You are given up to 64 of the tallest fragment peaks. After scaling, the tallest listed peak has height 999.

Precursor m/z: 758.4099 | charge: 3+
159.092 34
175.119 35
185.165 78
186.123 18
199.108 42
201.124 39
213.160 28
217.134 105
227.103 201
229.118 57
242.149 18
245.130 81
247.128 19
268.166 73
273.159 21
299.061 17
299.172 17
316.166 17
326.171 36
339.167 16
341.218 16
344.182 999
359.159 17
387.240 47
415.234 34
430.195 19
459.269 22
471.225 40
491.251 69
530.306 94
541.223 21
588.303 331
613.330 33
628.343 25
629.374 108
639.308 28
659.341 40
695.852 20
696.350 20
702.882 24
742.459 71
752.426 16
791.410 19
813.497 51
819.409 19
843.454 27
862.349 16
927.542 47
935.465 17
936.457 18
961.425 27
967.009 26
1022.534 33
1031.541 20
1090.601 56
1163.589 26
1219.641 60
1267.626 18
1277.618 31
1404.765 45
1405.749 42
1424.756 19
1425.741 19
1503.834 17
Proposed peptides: {"VLQTEQAVK[+57.0215]EYNALVAQGVR": "high"}
PTMs: carbamidomethylation on K9
Chemical formula: C99H165N29O32
Theoretical neutral mass: 2272.2175 Da
Cleavages seen: 13 of 19
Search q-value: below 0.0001
Precursor neutral mass: 2272.208 Da
Order taken from the database: V1-L2, T4-A7, Q17-V19
Fragment annotation: 175.119 is y1+, 459.269 is y4+, 530.306 is y5+, 629.374 is y6+, 742.459 is y7+, 813.497 is y8+, 927.542 is y9+, 1090.601 is y10+, 1219.641 is y11+, 1404.765 is y12+, 702.882 is y12++, 1503.834 is y13+, 752.426 is y13++, 967.009 is y17++, 213.160 is b2+, 341.218 is b3+, 843.454 is y15-NH3++, 1022.534 is y18-NH3++, 185.165 is a2+, 299.172 is int. QAV, 359.159 is int. QTE, 430.195 is int. TEQA

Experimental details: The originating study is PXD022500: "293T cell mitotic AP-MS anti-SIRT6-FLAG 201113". Sample organism: Homo sapiens. Proteins were digested with trypsin. The instrument in this experiment was Q Exactive HF; ions were fragmented by HCD.